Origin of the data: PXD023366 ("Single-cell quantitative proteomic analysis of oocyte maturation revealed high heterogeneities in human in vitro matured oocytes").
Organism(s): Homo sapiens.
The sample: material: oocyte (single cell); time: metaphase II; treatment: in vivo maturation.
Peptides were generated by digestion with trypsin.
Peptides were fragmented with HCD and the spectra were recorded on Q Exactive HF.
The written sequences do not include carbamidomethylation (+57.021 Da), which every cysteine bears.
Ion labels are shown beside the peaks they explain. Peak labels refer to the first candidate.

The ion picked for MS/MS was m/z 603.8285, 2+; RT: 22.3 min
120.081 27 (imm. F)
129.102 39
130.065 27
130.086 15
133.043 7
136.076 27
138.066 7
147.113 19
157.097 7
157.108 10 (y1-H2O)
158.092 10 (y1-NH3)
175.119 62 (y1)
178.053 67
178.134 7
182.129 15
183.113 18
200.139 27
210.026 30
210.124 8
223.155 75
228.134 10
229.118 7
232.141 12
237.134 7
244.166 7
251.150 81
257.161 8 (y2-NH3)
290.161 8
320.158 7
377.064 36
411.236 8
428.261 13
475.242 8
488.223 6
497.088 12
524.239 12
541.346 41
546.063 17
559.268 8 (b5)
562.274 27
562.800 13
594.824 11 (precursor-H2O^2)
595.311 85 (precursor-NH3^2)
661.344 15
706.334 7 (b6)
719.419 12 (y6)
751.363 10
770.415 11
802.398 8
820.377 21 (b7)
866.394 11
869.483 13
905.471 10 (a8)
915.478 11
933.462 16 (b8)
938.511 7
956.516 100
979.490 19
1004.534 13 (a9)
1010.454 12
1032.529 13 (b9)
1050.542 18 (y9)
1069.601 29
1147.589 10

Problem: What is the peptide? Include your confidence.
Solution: RAMEAFNLVR
Probability correct: 99%

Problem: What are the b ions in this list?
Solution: b5, b6, b7, b8 and b9.

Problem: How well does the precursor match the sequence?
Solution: m/z (calc) = 603.8242; error = +7.1 ppm.

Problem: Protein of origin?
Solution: NACHT, LRR and PYD domains-containing protein 4 (NLRP4, Q96MN2), residues 320 to 329.